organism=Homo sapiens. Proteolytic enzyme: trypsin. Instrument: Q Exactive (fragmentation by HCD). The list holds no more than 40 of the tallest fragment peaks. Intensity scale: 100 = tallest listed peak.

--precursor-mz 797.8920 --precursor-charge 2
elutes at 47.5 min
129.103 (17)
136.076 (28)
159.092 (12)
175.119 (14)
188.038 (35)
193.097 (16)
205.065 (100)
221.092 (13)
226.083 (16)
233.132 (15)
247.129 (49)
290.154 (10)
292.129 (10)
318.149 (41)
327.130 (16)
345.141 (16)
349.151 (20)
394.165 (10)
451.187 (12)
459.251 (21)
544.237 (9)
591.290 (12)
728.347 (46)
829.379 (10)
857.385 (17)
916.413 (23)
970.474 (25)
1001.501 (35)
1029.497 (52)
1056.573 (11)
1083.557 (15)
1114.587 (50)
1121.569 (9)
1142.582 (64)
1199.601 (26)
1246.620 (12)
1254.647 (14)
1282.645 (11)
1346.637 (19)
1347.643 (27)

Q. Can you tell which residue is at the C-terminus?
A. H, that is, histidine.

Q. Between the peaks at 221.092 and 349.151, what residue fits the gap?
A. A gap of 128.059 fits glutamine (Q), residue mass 128.059.

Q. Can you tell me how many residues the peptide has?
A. The peptide has 13 residues.

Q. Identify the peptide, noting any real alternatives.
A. GYQYLLEPGDFRH
Probability correct: 0.99
Runners-up: none

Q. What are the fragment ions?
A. [(136.076, "Y immonium"), (193.097, "a2"), (221.092, "b2"), (349.151, "b3"), (459.251, "y3"), (728.347, "y6"), (857.385, "y7"), (970.474, "y8"), (1083.557, "y9"), (1246.620, "y10")]

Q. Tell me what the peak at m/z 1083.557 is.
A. m/z 1083.557 represents y9, namely the last 9 residues (LLEPGDFRH), charge 1+.